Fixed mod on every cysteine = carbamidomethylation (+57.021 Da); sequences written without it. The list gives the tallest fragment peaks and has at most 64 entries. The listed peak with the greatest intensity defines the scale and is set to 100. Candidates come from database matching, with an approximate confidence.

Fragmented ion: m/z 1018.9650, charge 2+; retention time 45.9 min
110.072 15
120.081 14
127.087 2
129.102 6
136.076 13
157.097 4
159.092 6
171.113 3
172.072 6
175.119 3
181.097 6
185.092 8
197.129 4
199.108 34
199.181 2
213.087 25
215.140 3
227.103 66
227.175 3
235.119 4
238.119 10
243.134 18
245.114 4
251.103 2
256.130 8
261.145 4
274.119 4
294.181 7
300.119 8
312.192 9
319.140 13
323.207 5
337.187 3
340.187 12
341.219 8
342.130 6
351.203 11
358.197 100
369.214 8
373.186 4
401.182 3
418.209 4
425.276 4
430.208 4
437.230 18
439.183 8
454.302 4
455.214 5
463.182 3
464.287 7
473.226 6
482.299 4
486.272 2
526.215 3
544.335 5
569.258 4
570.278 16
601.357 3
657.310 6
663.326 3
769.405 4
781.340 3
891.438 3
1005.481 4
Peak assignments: 261.145 y2; 358.197 y3; 473.226 y4; 570.278 y5; 657.310 y6; 437.230 b3; 663.326 b5; 891.438 b7; 1005.481 b8; 243.134 y2-H2O; 340.187 y3-H2O; 455.214 y4-H2O; 300.119 internal SPD; 342.130 internal DPE; 439.183 internal PDPE; 463.182 internal PDYS; 569.258 internal PEIDN; 110.072 imm H; 136.076 imm Y; 159.092 imm W
Best hit: WIHPEIDNPDYSPDPEL
Estimated confidence: secure, 99%
Other candidates: none
Modifications: none
Chemical formula: C93H129N21O31
Mass error: -0.4 ppm
Share of listed intensity explained: 43%
Cleavages seen: 9 of 16
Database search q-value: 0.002
Cleavage: one end was not made by the enzyme

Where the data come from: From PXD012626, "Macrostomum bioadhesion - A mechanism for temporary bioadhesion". This sample is of Macrostomum lignano origin. The sample: strain: DV1. Cleaved with trypsin. Fragmentation was carried out by HCD, with Q Exactive as the instrument.